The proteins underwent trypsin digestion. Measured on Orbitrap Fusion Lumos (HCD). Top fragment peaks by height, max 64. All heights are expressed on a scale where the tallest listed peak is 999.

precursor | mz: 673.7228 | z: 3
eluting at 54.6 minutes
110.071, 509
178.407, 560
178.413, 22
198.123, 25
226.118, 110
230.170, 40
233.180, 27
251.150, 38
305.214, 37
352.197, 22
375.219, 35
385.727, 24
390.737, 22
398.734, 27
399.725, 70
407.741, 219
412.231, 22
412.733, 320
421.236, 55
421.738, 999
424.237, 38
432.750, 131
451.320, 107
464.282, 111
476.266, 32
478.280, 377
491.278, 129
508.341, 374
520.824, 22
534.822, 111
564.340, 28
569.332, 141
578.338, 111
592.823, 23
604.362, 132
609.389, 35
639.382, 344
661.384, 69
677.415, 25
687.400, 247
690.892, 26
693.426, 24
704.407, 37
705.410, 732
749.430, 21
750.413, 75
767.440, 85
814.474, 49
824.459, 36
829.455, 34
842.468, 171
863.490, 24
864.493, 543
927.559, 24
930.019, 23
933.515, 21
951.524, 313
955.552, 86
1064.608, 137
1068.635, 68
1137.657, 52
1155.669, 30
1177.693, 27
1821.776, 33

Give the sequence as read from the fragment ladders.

Taking the precursor at m/z 673.7228 with its charge of 3+, we get a neutral mass of 2018.147 Da.

y ladder, read from the C-terminal end, beginning with water plus a proton (19.018):
y1 451.320: +432.302 = K(+304.21)
y2 508.341: +57.021 = G
y3 639.382: +131.041 = M
y4 767.440: +128.058 = Q
y5 864.493: +97.053 = P
y6 951.524: +87.031 = S
y7 1064.608: +113.084 = L/I
y8 1177.693: +113.085 = L/I
What is left from the last y ion to MH+: 841.46 = an unresolved gap

b ladder from the N-terminus, baseline proton = 1.007:
b 491.278: +490.271 = a mass that would fit W, or A + D, or E + G, after taking off the terminal +304.21
b 604.362: +113.084 = L/I
b 705.410: +101.048 = T
b 842.468: +137.058 = H
b 955.552: +113.084 = L/I
b 1068.635: +113.083 = L/I
b 1155.669: +87.034 = S

The steps fix [490.271 Da]LTHLLSPQMGK[TMTpro], where a mass stands for residues that they leave open. Mass does not tell L from I, so L stands for either.

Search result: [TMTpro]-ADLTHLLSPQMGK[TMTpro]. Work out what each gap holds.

490.271 Da is [TMTpro]-AD, whose residues add up to 490.271.
Calculated mass 2018.148 Da; observed 2018.147 Da.

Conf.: 99%
Ions assigned:
ion	m/z
H immonium	110.07
PQ-CO internal	198.12
PQ internal	226.12
HL internal	251.15
intact tag	305.21
LTH internal	352.20
b5-H2O^2+	412.73
b5^2+	421.74
y5-NH3^2+	424.24
y5^2+	432.75
y1	451.32
y6^2+	476.27
b6^2+	478.28
b2	491.28
y2	508.34
b7^2+	534.82
b8-H2O^2+	569.33
b8^2+	578.34
b3	604.36
y3	639.38
a4	677.42
b4-H2O	687.40
b10^2+	690.89
b4	705.41
y4-H2O	749.43
y4-NH3	750.41
y4	767.44
a5	814.47
b5-H2O	824.46
b5	842.47
y5	864.49
a6	927.56
y6-H2O	933.52
y6	951.52
b6	955.55
y7	1064.61
b7	1068.64
b8-H2O	1137.66
b8	1155.67
y8	1177.69